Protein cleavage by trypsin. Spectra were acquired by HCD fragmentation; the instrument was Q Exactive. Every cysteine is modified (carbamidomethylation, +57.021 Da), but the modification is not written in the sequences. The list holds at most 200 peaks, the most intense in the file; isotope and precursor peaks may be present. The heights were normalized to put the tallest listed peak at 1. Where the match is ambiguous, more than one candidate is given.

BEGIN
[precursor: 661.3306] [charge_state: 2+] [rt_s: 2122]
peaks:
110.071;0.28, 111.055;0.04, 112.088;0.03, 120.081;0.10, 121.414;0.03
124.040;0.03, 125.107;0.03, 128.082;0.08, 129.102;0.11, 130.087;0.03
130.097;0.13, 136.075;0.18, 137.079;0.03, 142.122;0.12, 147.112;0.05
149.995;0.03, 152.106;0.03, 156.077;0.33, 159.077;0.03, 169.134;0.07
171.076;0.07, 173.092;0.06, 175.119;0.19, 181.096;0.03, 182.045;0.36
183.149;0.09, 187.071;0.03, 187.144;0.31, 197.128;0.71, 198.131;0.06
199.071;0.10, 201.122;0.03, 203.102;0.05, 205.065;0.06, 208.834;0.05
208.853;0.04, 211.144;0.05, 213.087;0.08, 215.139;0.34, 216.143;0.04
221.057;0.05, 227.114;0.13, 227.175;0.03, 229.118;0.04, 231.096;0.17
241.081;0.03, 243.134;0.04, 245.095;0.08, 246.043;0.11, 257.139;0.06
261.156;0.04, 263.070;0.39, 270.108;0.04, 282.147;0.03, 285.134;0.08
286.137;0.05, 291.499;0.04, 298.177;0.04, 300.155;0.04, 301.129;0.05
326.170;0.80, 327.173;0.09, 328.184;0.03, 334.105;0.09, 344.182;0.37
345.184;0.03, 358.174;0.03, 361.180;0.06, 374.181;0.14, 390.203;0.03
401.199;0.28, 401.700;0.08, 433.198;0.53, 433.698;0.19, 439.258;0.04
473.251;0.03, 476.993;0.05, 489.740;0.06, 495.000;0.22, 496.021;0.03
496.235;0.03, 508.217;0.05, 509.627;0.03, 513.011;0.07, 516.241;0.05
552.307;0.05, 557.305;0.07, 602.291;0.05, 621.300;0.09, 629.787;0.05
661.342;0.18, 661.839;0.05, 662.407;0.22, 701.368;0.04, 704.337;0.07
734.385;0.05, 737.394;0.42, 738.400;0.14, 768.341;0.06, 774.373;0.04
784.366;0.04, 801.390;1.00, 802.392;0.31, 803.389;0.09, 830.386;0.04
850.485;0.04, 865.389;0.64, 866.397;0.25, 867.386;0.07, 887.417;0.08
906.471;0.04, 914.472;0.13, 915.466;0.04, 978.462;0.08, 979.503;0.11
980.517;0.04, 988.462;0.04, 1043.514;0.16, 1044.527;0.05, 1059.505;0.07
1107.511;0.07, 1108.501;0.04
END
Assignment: LTELPM(ox)LM(ox)GER (99%)
Mods: oxidation on M6 and oxidation on M8
Monoisotopic mass: 1320.6418 Da
Explained intensity: 51%
Neutral mass: 1320.647 Da
What each peak is: [(175.119, "y1 +R"), (361.180, "y3 +GE"), (508.217, "y4 +M(ox)"), (621.300, "y5 +L"), (768.341, "y6 +M(ox)"), (865.389, "y7 +P"), (433.198, "y7^2"), (978.462, "y8 +L"), (489.740, "y8^2"), (1107.511, "y9 +E"), (215.139, "b2 +LT"), (344.182, "b3 +E"), (557.305, "y5-64"), (704.337, "y6-64"), (801.390, "y7-64"), (401.199, "y7-64^2"), (914.472, "y8-64"), (1043.514, "y9-64"), (197.128, "b2-18"), (326.170, "b3-18"), (439.258, "b4-18"), (187.144, "a2"), (334.105, "internal M(ox)GE"), (112.088, "imm(R-17)"), (198.131, "b2-18+i"), (216.143, "b2+i"), (327.173, "b3-18+i"), (345.184, "b3+i"), (401.700, "y7-64^2+i"), (433.698, "y7^2+i"), (802.392, "y7-64+i"), (803.389, "y7-64+2i"), (866.397, "y7+i")]